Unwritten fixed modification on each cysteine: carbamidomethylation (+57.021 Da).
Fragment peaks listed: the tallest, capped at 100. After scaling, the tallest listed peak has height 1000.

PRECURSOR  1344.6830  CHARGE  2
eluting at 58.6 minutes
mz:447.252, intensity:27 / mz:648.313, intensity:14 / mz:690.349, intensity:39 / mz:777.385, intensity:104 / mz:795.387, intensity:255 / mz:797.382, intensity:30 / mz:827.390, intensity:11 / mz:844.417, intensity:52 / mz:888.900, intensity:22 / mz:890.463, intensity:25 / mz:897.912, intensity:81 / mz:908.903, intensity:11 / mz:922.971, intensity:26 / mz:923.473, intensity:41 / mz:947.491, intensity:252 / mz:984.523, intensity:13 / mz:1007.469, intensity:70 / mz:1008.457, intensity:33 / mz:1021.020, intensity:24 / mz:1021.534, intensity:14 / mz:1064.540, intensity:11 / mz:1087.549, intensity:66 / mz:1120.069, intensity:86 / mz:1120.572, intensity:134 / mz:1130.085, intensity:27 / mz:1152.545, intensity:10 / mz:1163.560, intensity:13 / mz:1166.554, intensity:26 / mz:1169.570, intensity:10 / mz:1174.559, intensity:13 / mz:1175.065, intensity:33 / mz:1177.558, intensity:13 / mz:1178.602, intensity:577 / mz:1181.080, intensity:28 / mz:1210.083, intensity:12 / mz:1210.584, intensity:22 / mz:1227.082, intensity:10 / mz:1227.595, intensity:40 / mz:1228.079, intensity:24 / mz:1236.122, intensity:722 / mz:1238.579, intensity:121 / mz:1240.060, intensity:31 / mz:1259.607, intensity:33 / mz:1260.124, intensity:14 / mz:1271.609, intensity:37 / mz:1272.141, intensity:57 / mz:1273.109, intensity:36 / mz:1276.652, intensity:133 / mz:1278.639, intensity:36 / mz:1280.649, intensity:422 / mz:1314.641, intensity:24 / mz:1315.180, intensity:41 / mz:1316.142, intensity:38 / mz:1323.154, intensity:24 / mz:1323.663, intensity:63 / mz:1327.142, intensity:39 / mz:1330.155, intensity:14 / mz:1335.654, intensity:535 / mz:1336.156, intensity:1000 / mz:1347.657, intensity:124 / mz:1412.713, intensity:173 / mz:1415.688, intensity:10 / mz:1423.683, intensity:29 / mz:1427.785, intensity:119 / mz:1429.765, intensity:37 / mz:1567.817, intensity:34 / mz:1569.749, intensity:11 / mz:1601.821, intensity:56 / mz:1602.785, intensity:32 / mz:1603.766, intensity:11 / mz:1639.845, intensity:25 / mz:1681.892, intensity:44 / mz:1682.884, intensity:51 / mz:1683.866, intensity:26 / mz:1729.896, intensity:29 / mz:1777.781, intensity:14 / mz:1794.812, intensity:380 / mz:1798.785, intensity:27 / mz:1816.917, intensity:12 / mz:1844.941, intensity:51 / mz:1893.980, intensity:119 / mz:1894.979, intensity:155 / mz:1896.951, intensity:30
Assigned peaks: 648.31 [y6]; 795.39 [y7 +F]; 1007.47 [y9 +PD]; 1163.56 [y10 +R]; 1276.65 [y11 +L]; 1601.82 [y14 +PVE]; 1844.94 [y16 +SR]; 922.97 [y16^2+]; 1174.56 [y20^2+]; 1210.08 [y21^2+ +A]; 844.42 [b8]; 1087.55 [b10 +SR]; 1412.71 [b13 +PVE]; 1681.89 [b15 +LR]; 1893.98 [b17 +PD]; 947.49 [b17^2+]; 1021.02 [b18^2+ +F]; 1064.54 [b19^2+ +S]; 1178.60 [b21^2+ +LD]; 1236.12 [b22^2+ +D]; 1271.61 [b23^2+ +A]; 777.39 [y7-H2O]; 1259.61 [y11-NH3]; 827.39 [b8-NH3]; 1227.60 [b22-NH3^2+]; 1335.65 [parent-H2O^2+]; 1336.16 [parent-NH3^2+]; 923.47 [y16^2+ M+1]; 1175.07 [y20^2+ M+1]; 1210.58 [y21^2+ M+1]; 1682.88 [b15 M+1]; 1894.98 [b17 M+1]
Candidates:
1) LGVAPYNESRPVELRPDFSLDDAK (confident)
Modifications: none; Calculated mass: 2687.3555 Da; Precursor mass error: -1.5 ppm; Intensity explained: 65%; Backbone bonds with an ion: 13 of 23; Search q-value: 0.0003; Protein match: Phycobilisome 32.1 kDa linker polypeptide, phycocyanin-associated, rod 1 (cpcC1, P73203); Organism: Synechocystis sp.; Precursor neutral mass: 2687.351 Da; Order taken from the database: L1-V3, P5-E8, S9-R10, P11-E13, P16-D17, L20-D21

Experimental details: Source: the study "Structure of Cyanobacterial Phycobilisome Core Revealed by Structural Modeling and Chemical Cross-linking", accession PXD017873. The sample was obtained from Synechocystis sp. PCC 6803 substr. GT-S. enzyme=trypsin. Instrument of acquisition: Q Exactive HF.